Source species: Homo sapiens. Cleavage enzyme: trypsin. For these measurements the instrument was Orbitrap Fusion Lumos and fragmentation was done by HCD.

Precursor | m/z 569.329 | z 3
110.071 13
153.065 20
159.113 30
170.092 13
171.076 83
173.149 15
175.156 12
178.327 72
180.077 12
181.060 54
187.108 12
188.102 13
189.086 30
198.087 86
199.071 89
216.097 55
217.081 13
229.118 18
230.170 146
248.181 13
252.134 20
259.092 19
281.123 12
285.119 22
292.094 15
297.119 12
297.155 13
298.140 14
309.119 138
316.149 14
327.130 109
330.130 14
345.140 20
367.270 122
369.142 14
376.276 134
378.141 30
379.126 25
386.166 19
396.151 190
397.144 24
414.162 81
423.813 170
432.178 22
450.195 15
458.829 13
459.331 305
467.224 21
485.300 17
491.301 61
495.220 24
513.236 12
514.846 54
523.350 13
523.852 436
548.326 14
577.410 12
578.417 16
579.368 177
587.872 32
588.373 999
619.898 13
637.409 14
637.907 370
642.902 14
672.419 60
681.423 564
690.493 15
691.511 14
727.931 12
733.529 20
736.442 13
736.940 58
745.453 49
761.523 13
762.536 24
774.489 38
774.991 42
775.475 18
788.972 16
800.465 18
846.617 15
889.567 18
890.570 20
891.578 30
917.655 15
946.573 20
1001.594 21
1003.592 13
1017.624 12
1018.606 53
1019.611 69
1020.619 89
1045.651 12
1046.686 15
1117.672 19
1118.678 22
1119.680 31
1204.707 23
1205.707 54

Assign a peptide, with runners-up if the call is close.
1) ESQSVEEALK[TMT6plex]K[TMT6plex] [confident]

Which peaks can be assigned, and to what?
376.276 -> y1, 733.529 -> y2, 367.270 -> y2++, 846.617 -> y3, 423.813 -> y3++, 917.655 -> y4, 459.331 -> y4++, 523.852 -> y5++, 588.373 -> y6++, 637.907 -> y7++, 681.423 -> y8++, 745.453 -> y9++, 788.972 -> y10++, 217.081 -> b2, 345.140 -> b3, 514.846 -> y5-H2O++, 579.368 -> y6-H2O++, 672.419 -> y8-H2O++, 736.442 -> y9-H2O++, 736.940 -> y9-NH3++, 199.071 -> b2-H2O, 327.130 -> b3-H2O, 414.162 -> b4-H2O, 189.086 -> a2, 159.113 -> int(SV-CO), 187.108 -> int(SV), 188.102 -> int(SQ-CO), 198.087 -> int(SQ-H2O), 216.097 -> int(SQ), 229.118 -> int(VE), 259.092 -> int(EE), 298.140 -> int(SVE-H2O), 316.149 -> int(SVE), 330.130 -> int(EEA), 230.170 -> cleaved tag

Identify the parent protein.
GMP synthase [glutamine-hydrolyzing] (GMPS, P49915), residues 279 to 289.

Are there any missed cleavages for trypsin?
Missed after K10; count 1.

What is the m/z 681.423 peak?
The peak at m/z 681.423 comes from y8++, that is, the last 8 residues (SVEEALKK), charge 2+.